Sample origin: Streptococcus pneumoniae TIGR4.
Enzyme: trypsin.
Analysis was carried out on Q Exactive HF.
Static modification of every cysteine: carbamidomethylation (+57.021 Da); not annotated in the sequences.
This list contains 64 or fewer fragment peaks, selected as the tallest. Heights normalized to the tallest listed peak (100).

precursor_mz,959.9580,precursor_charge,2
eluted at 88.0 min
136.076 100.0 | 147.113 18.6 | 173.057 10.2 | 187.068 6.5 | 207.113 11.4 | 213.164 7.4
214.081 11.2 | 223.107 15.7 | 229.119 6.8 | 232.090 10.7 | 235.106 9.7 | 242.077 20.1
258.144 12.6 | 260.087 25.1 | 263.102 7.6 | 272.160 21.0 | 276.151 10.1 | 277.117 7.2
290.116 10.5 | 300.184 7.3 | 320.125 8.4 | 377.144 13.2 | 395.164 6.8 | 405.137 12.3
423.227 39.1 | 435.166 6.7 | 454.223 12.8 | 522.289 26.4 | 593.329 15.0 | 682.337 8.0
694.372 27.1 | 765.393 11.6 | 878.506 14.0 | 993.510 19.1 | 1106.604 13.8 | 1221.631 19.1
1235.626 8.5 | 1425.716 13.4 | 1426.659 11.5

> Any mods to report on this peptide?
No, nothing to report.

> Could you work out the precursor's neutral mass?
With 1.00728 as the proton mass, (m/z − 1.00728) × 2 = 1917.901 Da.

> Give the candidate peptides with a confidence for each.
DGSYAGFDIDLATAVFEK - 0.99

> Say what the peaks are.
[(136.076, "immonium Y"), (147.113, "y1"), (173.057, "b2"), (207.113, "internal-YA-CO"), (229.119, "internal-DI"), (232.090, "a3"), (235.106, "internal-YA"), (242.077, "b3-H2O"), (258.144, "y2-H2O"), (260.087, "b3"), (263.102, "internal-FD"), (272.160, "internal-TAV"), (276.151, "y2"), (277.117, "internal-FE"), (320.125, "internal-GFD"), (405.137, "b4-H2O"), (423.227, "y3"), (522.289, "y4"), (593.329, "y5"), (694.372, "y6"), (878.506, "y8"), (993.510, "y9"), (1106.604, "y10"), (1221.631, "y11"), (1425.716, "y13")]

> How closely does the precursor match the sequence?
Calculated m/z 959.9571 implies an error of +0.9 ppm.